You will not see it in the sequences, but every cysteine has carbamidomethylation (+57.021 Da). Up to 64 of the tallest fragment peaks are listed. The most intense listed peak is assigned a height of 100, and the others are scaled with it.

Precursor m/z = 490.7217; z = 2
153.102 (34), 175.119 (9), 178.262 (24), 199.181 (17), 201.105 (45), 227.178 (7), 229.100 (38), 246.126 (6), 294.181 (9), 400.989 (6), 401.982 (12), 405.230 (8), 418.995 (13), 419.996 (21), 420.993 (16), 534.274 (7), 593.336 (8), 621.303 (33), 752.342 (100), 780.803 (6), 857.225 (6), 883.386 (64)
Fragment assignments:
m/z 175.119: y(1) +R
m/z 405.230: y(3) +VM
m/z 534.274: y(4) +E
m/z 621.303: y(5) +S
m/z 752.342: y(6) +M
m/z 883.386: y(7) +M
m/z 229.100: b(2) +PM
m/z 201.105: a(2)
Proposed peptides:
  PMMSEVMR (prob. 0.99)
PTMs: none | Calculated monoisotopic mass: 979.4289 Da | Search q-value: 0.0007 | Taxon: Mus musculus | Specificity: one end was not made by the enzyme | Residues the ladder does not order: V6-M7

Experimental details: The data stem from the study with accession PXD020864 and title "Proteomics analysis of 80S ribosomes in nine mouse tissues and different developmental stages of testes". The sample analysed here came from Mus musculus. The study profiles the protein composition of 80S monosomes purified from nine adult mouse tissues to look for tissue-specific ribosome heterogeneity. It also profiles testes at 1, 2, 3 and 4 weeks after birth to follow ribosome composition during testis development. The sample: material: kidney; time: adult; extract: 80S ribosome (monosome) proteins. Digested with trypsin. Instrument: Orbitrap Fusion Lumos (fragmentation by HCD).